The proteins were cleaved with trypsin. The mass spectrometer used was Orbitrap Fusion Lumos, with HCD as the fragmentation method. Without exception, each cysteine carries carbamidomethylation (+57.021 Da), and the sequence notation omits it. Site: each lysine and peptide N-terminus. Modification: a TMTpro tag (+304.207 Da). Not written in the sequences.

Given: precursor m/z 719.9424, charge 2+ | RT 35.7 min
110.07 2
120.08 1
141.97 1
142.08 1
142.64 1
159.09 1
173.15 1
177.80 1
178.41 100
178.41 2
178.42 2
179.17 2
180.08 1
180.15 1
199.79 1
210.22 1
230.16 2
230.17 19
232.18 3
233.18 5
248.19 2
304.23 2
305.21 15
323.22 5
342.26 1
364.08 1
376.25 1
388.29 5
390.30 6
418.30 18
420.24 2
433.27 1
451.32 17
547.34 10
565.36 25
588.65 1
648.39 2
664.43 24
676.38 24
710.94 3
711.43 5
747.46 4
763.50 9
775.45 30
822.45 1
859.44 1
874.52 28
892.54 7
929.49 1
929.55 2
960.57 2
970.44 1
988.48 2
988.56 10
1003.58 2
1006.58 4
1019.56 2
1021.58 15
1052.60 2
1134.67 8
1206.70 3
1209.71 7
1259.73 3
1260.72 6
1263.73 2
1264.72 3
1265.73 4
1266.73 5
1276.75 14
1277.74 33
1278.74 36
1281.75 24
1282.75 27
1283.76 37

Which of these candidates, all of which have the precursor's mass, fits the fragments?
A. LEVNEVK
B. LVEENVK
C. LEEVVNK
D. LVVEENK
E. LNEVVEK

C: LEEVVNK.

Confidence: 0.99
Assignments:
305.21 cleaved tag
390.30 a1
418.30 b1
451.32 y1
547.34 b2
565.36 y2
648.39 a3
664.43 y3
676.38 b3
710.94 parent-H2O++
711.43 parent-NH3++
747.46 a4
763.50 y4
775.45 b4
874.52 b5
892.54 y5
960.57 a6
988.56 b6
1003.58 y6-H2O
1021.58 y6